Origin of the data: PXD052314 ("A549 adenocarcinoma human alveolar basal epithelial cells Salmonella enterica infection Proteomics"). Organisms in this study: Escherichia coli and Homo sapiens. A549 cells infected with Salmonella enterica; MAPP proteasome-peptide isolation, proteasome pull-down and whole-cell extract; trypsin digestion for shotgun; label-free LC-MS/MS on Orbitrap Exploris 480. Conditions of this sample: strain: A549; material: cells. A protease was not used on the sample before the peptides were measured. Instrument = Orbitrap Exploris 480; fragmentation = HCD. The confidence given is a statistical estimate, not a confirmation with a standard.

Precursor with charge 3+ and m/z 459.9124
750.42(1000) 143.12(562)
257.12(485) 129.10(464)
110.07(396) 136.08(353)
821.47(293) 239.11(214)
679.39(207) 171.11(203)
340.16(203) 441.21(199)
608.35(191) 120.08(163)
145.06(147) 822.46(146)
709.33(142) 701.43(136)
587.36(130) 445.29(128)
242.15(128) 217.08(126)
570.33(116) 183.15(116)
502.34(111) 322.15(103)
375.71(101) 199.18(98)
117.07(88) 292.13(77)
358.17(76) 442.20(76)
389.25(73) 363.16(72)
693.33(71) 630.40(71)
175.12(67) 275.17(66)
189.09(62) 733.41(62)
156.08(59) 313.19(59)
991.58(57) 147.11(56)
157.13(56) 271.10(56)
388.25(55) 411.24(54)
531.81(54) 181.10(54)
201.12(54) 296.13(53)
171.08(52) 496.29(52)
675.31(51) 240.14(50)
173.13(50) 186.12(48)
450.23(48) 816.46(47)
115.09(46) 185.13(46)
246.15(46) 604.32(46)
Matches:
1. SGGNAGIAAAYAARK, 0.99
Calculated mass: 1376.7161 Da | Bond coverage: 9 of 14 | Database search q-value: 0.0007 | Protein: Serine dehydratase-like (SDSL, Q96GA7) | Location: 71-85 | Protein's organism: Homo sapiens | Observed mass: 1376.715 Da
Explained peaks:
147.11,y1
445.29,y4
608.35,y5
679.39,y6
750.42,y7
375.71,y7++
821.47,y8
411.24,y8++
991.58,y10
496.29,y10++
531.81,y11++
145.06,b2
129.10,y1-H2O
733.41,y7-NH3
117.07,a2
242.15,int AGI
313.19,int AGIA
136.08,immonium Y